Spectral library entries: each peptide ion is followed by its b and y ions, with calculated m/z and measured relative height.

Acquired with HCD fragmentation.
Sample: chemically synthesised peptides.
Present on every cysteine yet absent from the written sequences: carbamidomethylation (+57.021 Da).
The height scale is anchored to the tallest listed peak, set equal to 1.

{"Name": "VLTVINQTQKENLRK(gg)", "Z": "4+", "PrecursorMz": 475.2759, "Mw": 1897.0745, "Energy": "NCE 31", "peakList": [[213.160, 0.210, "b2"], [261.156, 0.030, "y1"], [314.207, 0.040, "b3"], [417.257, 0.040, "y2"], [451.264, 0.030, "y6 2+"], [495.943, 0.030, "y11 3+"], [515.294, 0.030, "y7 2+"], [629.847, 0.140, "y9 2+"], [644.384, 0.090, "y4"], [686.868, 0.600, "y10 2+"], [743.410, 1.000, "y11 2+"], [773.426, 0.110, "y5"], [792.944, 0.140, "y12 2+"], [843.468, 0.050, "y13 2+"], [901.521, 0.060, "y6"], [1029.580, 0.060, "y7"], [1130.628, 0.070, "y8"]]}

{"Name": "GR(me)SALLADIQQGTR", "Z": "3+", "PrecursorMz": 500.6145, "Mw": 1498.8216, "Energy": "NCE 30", "peakList": [[158.092, 0.020, "b3 2+"], [175.119, 0.060, "y1"], [228.146, 0.010, "b2"], [276.167, 0.030, "y2"], [295.156, 0.020, "y5 2+"], [306.695, 0.050, "b6 2+"], [315.178, 0.020, "b3"], [333.188, 0.240, "y3"], [342.214, 0.040, "b7 2+"], [351.698, 0.020, "y6 2+"], [386.215, 0.040, "b4"], [399.727, 0.050, "b8 2+"], [456.269, 0.010, "b9 2+"], [461.247, 0.450, "y4"], [499.299, 0.420, "b5"], [589.305, 0.690, "y5"], [612.383, 0.340, "b6"], [683.420, 0.140, "b7"], [702.389, 0.190, "y6"], [798.447, 1.000, "b8"], [817.416, 0.270, "y7"], [888.453, 0.140, "y8"], [911.531, 0.090, "b9"], [1001.537, 0.010, "y9"], [1039.589, 0.030, "b10"]]}

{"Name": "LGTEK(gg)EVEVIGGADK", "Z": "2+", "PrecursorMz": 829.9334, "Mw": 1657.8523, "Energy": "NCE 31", "peakList": [[147.113, 0.180, "y1"], [171.113, 0.090, "b2"], [262.140, 0.290, "y2"], [333.177, 0.120, "y3"], [390.198, 0.240, "y4"], [401.203, 0.110, "b4"], [447.220, 1.000, "y5"], [560.304, 0.480, "y6"], [629.836, 0.250, "y11 2+"], [643.341, 0.270, "b5"], [659.372, 0.400, "y7"], [744.881, 0.180, "y13 2+"], [772.384, 0.190, "b6"], [773.391, 0.390, "y14 2+"], [788.415, 0.600, "y8"], [871.452, 0.240, "b7"], [887.483, 0.610, "y9"], [1000.495, 0.090, "b8"], [1016.526, 0.810, "y10"], [1099.563, 0.210, "b9"], [1212.647, 0.180, "b10"], [1258.664, 0.390, "y11"], [1387.706, 0.150, "y12"]]}

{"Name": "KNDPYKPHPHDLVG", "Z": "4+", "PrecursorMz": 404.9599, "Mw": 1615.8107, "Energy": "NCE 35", "peakList": [[175.108, 0.135, "y2"], [243.145, 0.067, "b2"], [358.172, 0.876, "b3"], [405.540, 0.124, "b10 3+"], [443.883, 0.988, "b11 3+"], [455.225, 0.045, "b4"], [481.577, 0.079, "b12 3+"], [490.751, 0.213, "b8 2+"], [539.277, 0.045, "b9 2+"], [607.807, 0.124, "b10 2+"], [618.288, 0.247, "b5"], [665.320, 1.000, "b11 2+"], [721.862, 0.056, "b12 2+"], [746.383, 0.124, "b6"], [980.495, 0.191, "b8"]]}

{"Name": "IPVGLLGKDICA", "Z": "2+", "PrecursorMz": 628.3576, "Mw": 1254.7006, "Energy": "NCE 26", "peakList": [[211.144, 0.210, "b2"], [250.086, 0.360, "y2"], [310.213, 0.120, "b3"], [363.170, 0.020, "y3"], [367.234, 0.170, "b4"], [447.276, 0.020, "b9 2+"], [478.197, 0.010, "y4"], [480.318, 0.200, "b5"], [503.818, 0.020, "b10 2+"], [523.289, 0.010, "y10 2+"], [571.816, 1.000, "y11 2+"], [583.834, 0.280, "b11 2+"], [593.402, 0.150, "b6"], [606.292, 0.030, "y5"], [650.424, 0.020, "b7"], [663.313, 0.310, "y6"], [776.397, 0.290, "y7"], [778.519, 0.040, "b8"], [889.481, 0.080, "y8"], [893.545, 0.120, "b9"], [946.503, 0.430, "y9"], [1006.630, 0.280, "b10"], [1045.571, 0.250, "y10"], [1142.624, 0.090, "y11"]]}

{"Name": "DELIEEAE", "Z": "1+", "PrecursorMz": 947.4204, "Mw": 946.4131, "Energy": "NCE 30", "peakList": [[148.060, 0.090, "y1"], [219.098, 0.140, "y2"], [245.077, 0.810, "b2"], [348.140, 0.020, "y3"], [358.161, 1.000, "b3"], [471.245, 0.210, "b4"], [477.183, 0.060, "y4"], [590.267, 0.030, "y5"], [600.288, 0.100, "b5"], [729.330, 0.040, "b6"]]}

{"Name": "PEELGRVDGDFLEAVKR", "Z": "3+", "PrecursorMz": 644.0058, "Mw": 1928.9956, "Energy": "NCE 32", "peakList": [[175.119, 0.246, "y1"], [227.103, 0.049, "b2"], [237.163, 0.049, "y4 2+"], [301.685, 0.066, "y5 2+"], [303.214, 0.098, "y2"], [341.680, 0.066, "b6 2+"], [356.145, 0.016, "b3"], [358.227, 0.148, "y6 2+"], [391.214, 0.049, "b7 2+"], [402.282, 0.148, "y3"], [431.761, 0.213, "y7 2+"], [448.727, 0.066, "b8 2+"], [473.319, 0.508, "y4"], [477.238, 0.033, "b9 2+"], [489.274, 0.049, "y8 2+"], [517.785, 0.148, "y9 2+"], [526.251, 0.016, "b5"], [534.751, 0.164, "b10 2+"], [575.299, 0.098, "y10 2+"], [602.362, 1.000, "y5"], [608.286, 0.049, "b11 2+"], [664.828, 0.033, "b12 2+"], [682.352, 0.590, "b6"], [715.446, 0.541, "y6"], [729.349, 0.016, "b13 2+"], [781.420, 0.295, "b7"], [852.457, 0.033, "y15 2+"], [862.515, 0.197, "y7"], [878.449, 0.016, "b16 2+"], [896.447, 0.197, "b8"], [953.469, 0.066, "b9"], [977.541, 0.066, "y8"], [1034.563, 0.131, "y9"], [1068.496, 0.656, "b10"], [1149.590, 0.180, "y10"], [1215.564, 0.262, "b11"], [1328.648, 0.033, "b12"]]}

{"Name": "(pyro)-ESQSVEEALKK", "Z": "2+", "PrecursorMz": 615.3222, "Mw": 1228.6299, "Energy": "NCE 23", "peakList": [[147.113, 0.320, "y1"], [199.071, 0.030, "b2"], [275.208, 0.300, "y2"], [327.130, 0.350, "b3"], [388.292, 0.110, "y3"], [408.745, 0.030, "y7 2+"], [414.162, 0.350, "b4"], [452.261, 0.220, "y8 2+"], [459.329, 0.200, "y4"], [513.230, 0.230, "b5"], [516.290, 0.160, "y9 2+"], [542.269, 0.020, "b10 2+"], [559.806, 0.030, "y10 2+"], [588.372, 0.350, "y5"], [642.273, 0.140, "b6"], [717.414, 1.000, "y6"], [771.316, 0.100, "b7"], [816.483, 0.260, "y7"], [842.353, 0.200, "b8"], [903.515, 0.350, "y8"], [955.437, 0.060, "b9"]]}

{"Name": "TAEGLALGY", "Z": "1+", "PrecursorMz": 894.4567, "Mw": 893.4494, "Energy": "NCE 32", "peakList": [[173.092, 0.857, "b2"], [182.081, 0.184, "y1"], [239.103, 0.490, "y2"], [302.135, 0.408, "b3"], [352.187, 0.286, "y3"], [359.156, 1.000, "b4"], [423.224, 0.163, "y4"], [472.240, 0.735, "b5"], [536.308, 0.061, "y5"], [543.277, 0.877, "b6"], [593.329, 0.082, "y6"], [656.361, 0.122, "b7"]]}

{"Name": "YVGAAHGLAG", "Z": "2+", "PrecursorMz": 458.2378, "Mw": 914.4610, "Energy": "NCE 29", "peakList": [[147.076, 0.080, "y2"], [263.139, 0.290, "b2"], [320.160, 0.030, "b3"], [328.661, 0.020, "b7 2+"], [376.706, 0.020, "y9 2+"], [454.241, 0.150, "y5"], [525.278, 0.070, "y6"], [596.315, 0.030, "y7"], [653.337, 1.000, "y8"], [656.315, 0.020, "b7"], [752.405, 0.150, "y9"], [769.399, 0.040, "b8"]]}